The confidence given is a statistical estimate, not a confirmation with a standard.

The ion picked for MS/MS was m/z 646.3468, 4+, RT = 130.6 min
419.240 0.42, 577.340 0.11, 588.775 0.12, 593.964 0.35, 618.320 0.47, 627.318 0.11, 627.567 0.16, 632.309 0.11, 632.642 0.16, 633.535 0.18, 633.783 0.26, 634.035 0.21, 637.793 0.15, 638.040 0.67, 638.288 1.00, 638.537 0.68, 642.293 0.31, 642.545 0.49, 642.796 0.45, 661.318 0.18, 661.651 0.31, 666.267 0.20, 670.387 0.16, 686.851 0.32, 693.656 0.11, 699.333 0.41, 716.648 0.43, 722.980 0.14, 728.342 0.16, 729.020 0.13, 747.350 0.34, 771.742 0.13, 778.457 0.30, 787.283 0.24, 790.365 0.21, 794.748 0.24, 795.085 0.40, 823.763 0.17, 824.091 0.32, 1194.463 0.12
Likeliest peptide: ISNDRLGSGDDISVYVIPLIHGNK
Posterior probability: 0.60
Precursor neutral mass: 2581.358 Da
Fragment matches: 778.46 [y7], 577.34 [y10^2], 670.39 [y12^2], 794.75 [y22^3], 823.76 [y23^3], 795.09 [y22^3+i], 824.09 [y23^3+i]

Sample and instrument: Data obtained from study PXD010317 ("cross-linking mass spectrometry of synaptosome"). The sample was taken from Mus musculus. The sample: run type: fraction series; strain: C57BL/6; material: hippocampus; extract: synaptosome fraction; treatment: DSSO cross-linking; fraction: SCX fraction 18. Enzyme: trypsin. Instrument: LTQ Orbitrap Elite, CID.